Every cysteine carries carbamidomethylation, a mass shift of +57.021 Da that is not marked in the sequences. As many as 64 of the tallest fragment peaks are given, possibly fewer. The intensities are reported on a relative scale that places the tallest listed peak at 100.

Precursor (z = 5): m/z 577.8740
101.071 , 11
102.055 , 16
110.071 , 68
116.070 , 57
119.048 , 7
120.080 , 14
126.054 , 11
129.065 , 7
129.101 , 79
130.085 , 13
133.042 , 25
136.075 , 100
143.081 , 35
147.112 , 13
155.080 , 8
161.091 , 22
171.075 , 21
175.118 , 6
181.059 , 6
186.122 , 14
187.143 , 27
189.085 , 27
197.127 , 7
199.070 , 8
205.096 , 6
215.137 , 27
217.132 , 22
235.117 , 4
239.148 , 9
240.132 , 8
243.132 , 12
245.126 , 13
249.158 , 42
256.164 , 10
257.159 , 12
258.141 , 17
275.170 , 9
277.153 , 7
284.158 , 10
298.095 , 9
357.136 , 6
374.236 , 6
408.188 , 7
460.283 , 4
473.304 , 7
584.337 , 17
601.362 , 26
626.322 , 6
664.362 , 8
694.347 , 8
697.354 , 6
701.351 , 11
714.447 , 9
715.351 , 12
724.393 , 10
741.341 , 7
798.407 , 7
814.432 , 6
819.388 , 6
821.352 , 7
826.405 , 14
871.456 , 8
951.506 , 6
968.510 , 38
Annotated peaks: 147.112 [y1] | 275.170 [y2] | 460.283 [y4] | 724.393 [y6] | 871.456 [y7] | 968.510 [y8] | 741.341 [y12²⁺] | 821.352 [y13²⁺] | 189.085 [b2] | 129.101 [y1-H2O] | 130.085 [y1-NH3] | 257.159 [y2-H2O] | 258.141 [y2-NH3] | 171.075 [b2-H2O] | 284.158 [b3-H2O] | 161.091 [a2] | 408.188 [internal PFY] | 694.347 [internal PFYTGK] | 101.071 [imm. Q] | 102.055 [imm. E] | 110.071 [imm. H] | 120.080 [imm. F] | 133.042 [imm. C(cam)] | 136.075 [imm. Y]
Candidates:
1. STIESGTIRAEVCSECHPFYTGKQK | 0.90
Elemental formula: C122H193N35O42S2; Monoisotopic mass: 2884.3484 Da; Precursor error: -5.1 ppm; Explained intensity: 51%; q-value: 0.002; Source protein: Large ribosomal subunit protein bL31 (rpmE, Q9K4E5); Location: 26-50

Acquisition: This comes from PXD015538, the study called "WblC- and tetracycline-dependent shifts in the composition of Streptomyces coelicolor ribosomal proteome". The sample was sourced from Streptomyces coelicolor A3(2). Sample details: strain: A3(2); material: 70S ribosome fraction; genotype: wblC deletion mutant; treatment: tetracycline; dose: 0.25 µg/ml; time: 2 h. For digestion, trypsin was used. Run on Q Exactive, fragmented with HCD.